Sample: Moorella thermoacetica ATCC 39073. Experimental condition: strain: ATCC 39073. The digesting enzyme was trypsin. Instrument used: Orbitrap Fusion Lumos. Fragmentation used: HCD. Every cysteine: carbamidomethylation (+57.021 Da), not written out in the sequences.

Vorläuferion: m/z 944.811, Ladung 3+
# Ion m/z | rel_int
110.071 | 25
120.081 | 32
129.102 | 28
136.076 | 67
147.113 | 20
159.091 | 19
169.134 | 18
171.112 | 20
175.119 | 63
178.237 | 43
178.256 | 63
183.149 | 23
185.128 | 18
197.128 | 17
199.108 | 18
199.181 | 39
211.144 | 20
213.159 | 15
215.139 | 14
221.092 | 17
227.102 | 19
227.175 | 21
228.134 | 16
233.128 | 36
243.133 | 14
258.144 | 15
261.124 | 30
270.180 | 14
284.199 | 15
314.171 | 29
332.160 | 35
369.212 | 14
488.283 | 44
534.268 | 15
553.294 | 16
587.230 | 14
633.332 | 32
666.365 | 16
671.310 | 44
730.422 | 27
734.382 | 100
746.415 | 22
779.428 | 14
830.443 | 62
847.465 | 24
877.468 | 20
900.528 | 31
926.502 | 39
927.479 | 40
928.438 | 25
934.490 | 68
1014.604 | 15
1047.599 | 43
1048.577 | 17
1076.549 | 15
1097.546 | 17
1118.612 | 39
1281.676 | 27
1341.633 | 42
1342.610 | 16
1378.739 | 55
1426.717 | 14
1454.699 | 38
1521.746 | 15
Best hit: PEIGHVIMGYEDLPYALSLPLEYGR, probability 99%
Modifications: none | Explained intensity: 59% | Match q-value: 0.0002 | Source protein: Xylose isomerase (Moth_2026, Q2RGW7) | Residues: 238-262 | Protein's organism: Moorella thermoacetica | Observed mass: 2831.411 Da | Termini: one end was not made by the enzyme
Interpreted peaks: 110.071: immonium H; 136.076: immonium Y; 171.112: IG internal; 175.119: y1; 183.149: LP-CO internal; 185.128: AL internal; 199.108: a2; 211.144: LP internal; 213.159: VI internal; 215.139: EI-CO internal; 221.092: GY internal; 227.102: b2; 233.128: PY-CO internal; 243.133: EI internal; 261.124: PY internal; 332.160: PYA internal; 534.268: b5; 633.332: b6; 671.310: b12^2+; 734.382: y6; 746.415: b7; 830.443: y7-NH3; 847.465: y7; 877.468: b8; 934.490: b9; 1047.599: y9; 1097.546: b10; 1118.612: y10; 1281.676: y11; 1341.633: b12; 1378.739: y12; 1454.699: b13